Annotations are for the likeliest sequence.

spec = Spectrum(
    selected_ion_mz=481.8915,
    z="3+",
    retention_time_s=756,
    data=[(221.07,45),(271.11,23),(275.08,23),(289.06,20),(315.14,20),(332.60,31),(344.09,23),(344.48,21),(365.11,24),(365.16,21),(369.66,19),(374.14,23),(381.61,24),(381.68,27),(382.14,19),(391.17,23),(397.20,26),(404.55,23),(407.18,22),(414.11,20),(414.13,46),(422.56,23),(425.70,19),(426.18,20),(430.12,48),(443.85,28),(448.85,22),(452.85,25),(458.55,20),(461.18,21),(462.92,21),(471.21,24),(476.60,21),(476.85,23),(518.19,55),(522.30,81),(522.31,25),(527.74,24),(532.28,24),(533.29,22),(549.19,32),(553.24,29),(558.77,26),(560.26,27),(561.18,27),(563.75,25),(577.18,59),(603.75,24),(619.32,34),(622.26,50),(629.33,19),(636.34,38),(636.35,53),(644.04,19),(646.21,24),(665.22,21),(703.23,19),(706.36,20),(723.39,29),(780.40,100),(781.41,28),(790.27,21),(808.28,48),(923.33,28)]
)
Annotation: 522.30 [y_4+], 636.35 [y_5+], 723.39 [y_6+], 780.40 [y_7+], 414.13 [b_3+], 577.18 [b_4+], 289.06 [b_4++], 332.60 [b_5++], 808.28 [b_7+], 404.55 [b_7++], 518.19 [b_9++], 619.32 [y_5-NH3+], 646.21 [b_5-H2O+], 703.23 [b_6-H2O+], 790.27 [b_7-H2O+], 391.17 [y_3-H2O+ or y_7++], 781.41 [y_7+ iso1]
Rank 1: M[Oxidation]HEYSGSNLYVK
Certainty: 0.99
Mods: oxidation on M1; Bonds covered: 7 of 11; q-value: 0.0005; Observed mass: 1442.653 Da; Order taken from the database: M1-E3, Y10-K12

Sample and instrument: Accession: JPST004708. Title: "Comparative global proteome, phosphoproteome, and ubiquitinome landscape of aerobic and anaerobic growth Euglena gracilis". Organism(s): Euglena gracilis. Sample details: strain: NIES-48; material: cells; treatment: anaerobic (sealed, dark, no shaking, 2 days); medium: nitrogen-free modified Cramer-Myers medium pH 3.5; extract: K-epsilon-GG ubiquitin remnant peptide enrichment; method: timsTOF HT, 60 min gradient, DDA. Digestion enzyme: trypsin. MS2 resolution: low (0.5 m/z tolerance).